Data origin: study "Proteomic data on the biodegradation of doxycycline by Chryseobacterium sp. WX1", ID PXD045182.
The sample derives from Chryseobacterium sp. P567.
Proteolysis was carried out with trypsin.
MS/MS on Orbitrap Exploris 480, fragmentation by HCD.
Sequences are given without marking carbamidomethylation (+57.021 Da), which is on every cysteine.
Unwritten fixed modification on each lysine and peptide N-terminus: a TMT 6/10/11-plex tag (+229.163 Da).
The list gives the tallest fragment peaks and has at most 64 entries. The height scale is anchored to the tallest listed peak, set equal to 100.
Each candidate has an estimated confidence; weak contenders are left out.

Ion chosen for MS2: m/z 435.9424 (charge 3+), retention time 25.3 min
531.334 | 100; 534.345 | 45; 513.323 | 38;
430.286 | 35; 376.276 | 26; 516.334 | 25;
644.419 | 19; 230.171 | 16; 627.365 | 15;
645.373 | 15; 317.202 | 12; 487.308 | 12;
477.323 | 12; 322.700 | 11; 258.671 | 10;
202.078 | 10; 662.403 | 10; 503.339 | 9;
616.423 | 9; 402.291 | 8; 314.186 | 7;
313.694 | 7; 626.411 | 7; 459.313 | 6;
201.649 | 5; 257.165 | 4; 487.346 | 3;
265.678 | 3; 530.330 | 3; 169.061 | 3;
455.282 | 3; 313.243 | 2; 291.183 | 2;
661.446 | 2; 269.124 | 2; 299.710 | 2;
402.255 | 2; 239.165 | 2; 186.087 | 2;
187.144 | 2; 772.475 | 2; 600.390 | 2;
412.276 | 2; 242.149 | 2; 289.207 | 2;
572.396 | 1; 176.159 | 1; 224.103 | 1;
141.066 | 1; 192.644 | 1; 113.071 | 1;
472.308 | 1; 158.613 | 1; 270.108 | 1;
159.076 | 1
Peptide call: SITIQGTK (near certain, 99%)
Mods: only the fixed ones | Formula: C52[13C]8H106N12[15N]2O17 | Calculated mass: 1304.8069 Da | Mass error: -1.2 ppm | Share of listed intensity explained: 81% | Backbone bonds with an ion: 7 of 7 | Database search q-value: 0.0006 | Neutral mass: 1304.805 Da | Residues whose order the peaks leave open: none
Matched peaks: 141.066 -> int. GT-H2O | 159.076 -> int. GT | 186.087 -> int. QG | 230.171 -> cleaved tag | 239.165 -> y2^2 | 242.149 -> int. IQ | 258.671 -> y3-H2O^2 | 289.207 -> a1 | 317.202 -> b1 | 322.700 -> y4-H2O^2 | 376.276 -> y1 | 402.291 -> a2 | 412.276 -> b2-H2O | 430.286 -> b2 | 459.313 -> y2-H2O | 477.323 -> y2 | 503.339 -> a3 | 513.323 -> b3-H2O | 516.334 -> y3-H2O | 531.334 -> b3 | 534.345 -> y3 | 616.423 -> a4 | 626.411 -> b4-H2O | 644.419 -> b4 | 645.373 -> y4-NH3 | 662.403 -> y4 | 772.475 -> b5